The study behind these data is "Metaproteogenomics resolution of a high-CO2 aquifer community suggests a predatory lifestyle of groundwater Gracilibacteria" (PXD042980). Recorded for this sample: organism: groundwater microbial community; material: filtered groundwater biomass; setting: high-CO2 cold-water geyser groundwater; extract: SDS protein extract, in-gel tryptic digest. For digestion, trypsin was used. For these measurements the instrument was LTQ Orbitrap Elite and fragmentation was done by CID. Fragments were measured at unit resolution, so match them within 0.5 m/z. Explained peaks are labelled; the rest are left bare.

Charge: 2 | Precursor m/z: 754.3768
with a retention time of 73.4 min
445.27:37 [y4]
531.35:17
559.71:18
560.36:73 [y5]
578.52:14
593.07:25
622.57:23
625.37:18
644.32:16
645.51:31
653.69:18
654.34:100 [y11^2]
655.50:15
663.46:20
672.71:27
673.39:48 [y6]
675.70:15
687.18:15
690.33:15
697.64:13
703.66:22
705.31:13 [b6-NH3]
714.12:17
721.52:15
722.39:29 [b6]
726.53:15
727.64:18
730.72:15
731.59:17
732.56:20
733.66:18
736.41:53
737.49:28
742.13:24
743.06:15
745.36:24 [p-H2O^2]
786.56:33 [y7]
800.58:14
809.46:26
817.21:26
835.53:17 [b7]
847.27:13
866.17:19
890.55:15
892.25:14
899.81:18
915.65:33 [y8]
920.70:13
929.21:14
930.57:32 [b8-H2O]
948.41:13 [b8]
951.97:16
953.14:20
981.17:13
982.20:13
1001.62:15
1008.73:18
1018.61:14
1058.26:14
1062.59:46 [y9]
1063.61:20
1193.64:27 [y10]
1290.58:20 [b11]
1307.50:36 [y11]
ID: TVNMM(ox)ELIN(deam)NIAK
Conf.: fairly confident
Next best: -
Modified residues: oxidation on M5 and deamidation on N9
Formula: C63H110N16O22S2
Monoisotopic mass: 1506.7422 Da